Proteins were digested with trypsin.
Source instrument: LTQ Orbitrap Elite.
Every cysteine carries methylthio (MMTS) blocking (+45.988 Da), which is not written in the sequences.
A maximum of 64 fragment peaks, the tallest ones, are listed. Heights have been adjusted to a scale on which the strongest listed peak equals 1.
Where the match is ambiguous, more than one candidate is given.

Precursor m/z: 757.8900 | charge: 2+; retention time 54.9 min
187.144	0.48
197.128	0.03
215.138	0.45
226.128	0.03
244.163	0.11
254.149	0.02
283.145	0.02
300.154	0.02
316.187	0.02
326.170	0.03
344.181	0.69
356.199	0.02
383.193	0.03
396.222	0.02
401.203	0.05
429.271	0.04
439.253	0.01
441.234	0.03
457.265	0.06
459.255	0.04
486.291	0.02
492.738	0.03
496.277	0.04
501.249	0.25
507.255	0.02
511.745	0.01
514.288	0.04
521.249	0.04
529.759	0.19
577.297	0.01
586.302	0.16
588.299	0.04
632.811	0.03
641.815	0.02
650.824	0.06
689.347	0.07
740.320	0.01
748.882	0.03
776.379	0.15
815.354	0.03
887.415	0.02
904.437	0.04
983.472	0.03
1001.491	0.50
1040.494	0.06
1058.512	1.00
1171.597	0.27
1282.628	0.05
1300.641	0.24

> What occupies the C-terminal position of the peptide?
K = lysine.

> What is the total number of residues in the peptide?
14 residues long.

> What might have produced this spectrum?
TIEIGPQSTENTPK
Estimated probability: 0.99
Could also be: none found

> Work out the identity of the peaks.
187.144 is a2 | 197.128 is b2-H2O | 215.138 is b2 | 244.163 is y2 | 300.154 is internal EIG | 316.187 is a3 | 326.170 is b3-H2O | 344.181 is b3 | 396.222 is internal IGPQ | 429.271 is a4 | 439.253 is b4-H2O | 457.265 is b4 | 459.255 is y4 | 486.291 is a5 | 492.738 is y9-NH3^2 | 496.277 is b5-H2O | 501.249 is y9^2 | 514.288 is b5 | 521.249 is y10-NH3^2 | 529.759 is y10^2 | 577.297 is y11-H2O^2 | 586.302 is y11^2 | 588.299 is y5 | 641.815 is y12-H2O^2 | 650.824 is y12^2 | 689.347 is y6 | 748.882 is precursor-H2O^2 | 776.379 is y7 | 887.415 is y8-NH3 | 904.437 is y8 | 983.472 is y9-H2O | 1001.491 is y9 | 1040.494 is y10-H2O | 1058.512 is y10 | 1171.597 is y11 | 1282.628 is y12-H2O | 1300.641 is y12

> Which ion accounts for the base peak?
m/z 1058.512: y10, the last 10 residues (GPQSTENTPK), charge 1+.